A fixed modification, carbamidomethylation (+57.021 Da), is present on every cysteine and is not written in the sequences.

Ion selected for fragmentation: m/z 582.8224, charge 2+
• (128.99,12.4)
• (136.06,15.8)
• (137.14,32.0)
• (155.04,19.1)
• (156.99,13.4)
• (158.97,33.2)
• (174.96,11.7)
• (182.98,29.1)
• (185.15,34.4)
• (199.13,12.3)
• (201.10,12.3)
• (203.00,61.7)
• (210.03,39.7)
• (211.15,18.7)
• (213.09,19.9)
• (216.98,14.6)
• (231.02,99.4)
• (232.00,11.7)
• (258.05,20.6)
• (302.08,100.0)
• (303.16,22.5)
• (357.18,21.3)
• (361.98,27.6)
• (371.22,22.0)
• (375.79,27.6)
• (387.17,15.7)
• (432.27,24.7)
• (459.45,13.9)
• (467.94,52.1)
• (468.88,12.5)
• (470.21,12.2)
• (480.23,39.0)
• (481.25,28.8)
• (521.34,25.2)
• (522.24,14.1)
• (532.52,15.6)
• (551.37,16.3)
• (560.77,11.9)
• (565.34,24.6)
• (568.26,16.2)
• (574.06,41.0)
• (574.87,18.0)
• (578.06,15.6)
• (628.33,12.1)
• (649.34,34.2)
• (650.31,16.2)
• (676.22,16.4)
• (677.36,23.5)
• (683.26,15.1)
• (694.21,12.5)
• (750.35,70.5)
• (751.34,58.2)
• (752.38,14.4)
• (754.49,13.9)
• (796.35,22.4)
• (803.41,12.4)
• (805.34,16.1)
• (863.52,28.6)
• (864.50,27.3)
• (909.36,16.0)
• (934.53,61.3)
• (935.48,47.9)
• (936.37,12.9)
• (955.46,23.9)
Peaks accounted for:
ion	m/z
y2 +RK	303.16
y4 +AF	521.34
y5 +Q	649.34
y6 +T	750.35
y6 2+	375.79
y7 +L	863.52
y8 +A	934.53
y8 2+	467.94
y9 2+ +E	532.52
b2 +TE	231.02
b3 +A	302.08
b2-H2O	213.09
a2	203.00
a4	387.17
y3-H2O or y7 2+	432.27
prec-H2O 2+	574.06
y5 M+1	650.31
Ranked matches:
- TEALTQAFRK, confident, 99%
Modifications: none
Formula: C51H85N15O16
Calculated mass: 1163.6299 Da
Precursor mass error: +0.3 ppm
Matched intensity: 42%
Bond coverage: 7 of 9
Protein: RuvB-like protein 2 (RVB2, Q12464)
Position in protein: 114-123
Observed mass: 1163.630 Da

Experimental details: Species sampled: Saccharomyces cerevisiae. Conditions of this sample: material: chromatin fraction. Proteolytic enzyme: trypsin. Fragment spectra were generated by HCD and measured on Orbitrap Fusion. Low-resolution MS/MS; allow 0.5 m/z on fragment masses.